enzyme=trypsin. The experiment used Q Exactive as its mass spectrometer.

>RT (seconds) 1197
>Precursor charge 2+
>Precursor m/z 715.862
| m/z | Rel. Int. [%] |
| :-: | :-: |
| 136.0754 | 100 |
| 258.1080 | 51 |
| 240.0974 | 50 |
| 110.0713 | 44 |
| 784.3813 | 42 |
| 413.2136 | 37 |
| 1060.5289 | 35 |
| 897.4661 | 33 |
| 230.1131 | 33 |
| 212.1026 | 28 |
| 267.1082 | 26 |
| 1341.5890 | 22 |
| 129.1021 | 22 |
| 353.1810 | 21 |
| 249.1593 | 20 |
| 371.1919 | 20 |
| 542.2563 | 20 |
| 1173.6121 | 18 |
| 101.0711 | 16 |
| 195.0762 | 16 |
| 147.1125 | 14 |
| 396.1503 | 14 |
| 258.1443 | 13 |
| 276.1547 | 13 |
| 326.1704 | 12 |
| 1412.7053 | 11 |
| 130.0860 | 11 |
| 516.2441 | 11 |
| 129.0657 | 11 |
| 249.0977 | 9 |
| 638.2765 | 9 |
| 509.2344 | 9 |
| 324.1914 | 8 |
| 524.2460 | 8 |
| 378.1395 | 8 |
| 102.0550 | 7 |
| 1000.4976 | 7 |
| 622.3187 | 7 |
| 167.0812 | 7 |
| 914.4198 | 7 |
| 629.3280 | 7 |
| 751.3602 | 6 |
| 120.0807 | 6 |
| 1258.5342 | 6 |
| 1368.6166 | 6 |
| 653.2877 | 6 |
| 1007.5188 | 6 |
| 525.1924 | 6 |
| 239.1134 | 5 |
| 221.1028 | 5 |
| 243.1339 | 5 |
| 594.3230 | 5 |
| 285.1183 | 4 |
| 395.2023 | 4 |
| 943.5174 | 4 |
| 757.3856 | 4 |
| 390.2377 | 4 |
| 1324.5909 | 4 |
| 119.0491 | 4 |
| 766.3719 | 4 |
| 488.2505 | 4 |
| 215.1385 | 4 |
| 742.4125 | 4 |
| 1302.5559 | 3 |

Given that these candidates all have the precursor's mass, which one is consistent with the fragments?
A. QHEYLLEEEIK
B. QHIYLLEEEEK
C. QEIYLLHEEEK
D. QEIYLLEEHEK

The peptide is QEIYLLEEHEK (D).

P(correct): 0.99
Peak annotations: 101.07 is a1, 102.06 is imm. E, 110.07 is imm. H, 129.10 is y1-18, 130.09 is y1-17, 136.08 is imm. Y, 147.11 is y1, 215.14 is int EI-28, 230.11 is a2, 239.11 is int EH-28, 240.10 is b2-18, 243.13 is int EI, 249.10 is int EH-18, 258.11 is b2, 258.14 is y2-18, 267.11 is int EH, 276.15 is y2, 353.18 is b3-18, 371.19 is b3, 378.14 is int EEH-18, 390.24 is int IYL, 395.20 is y3-18, 396.15 is int EEH, 413.21 is y3, 509.23 is int LEEH, 516.24 is b4-18, 524.25 is y4-18, 525.19 is int EEHE, 542.26 is y4, 629.33 is b5-18, 653.29 is y5-18, 742.41 is b6-18, 766.37 is y6-18, 784.38 is y6, 897.47 is y7, 1000.50 is b8-18, 1060.53 is y8, 1173.61 is y9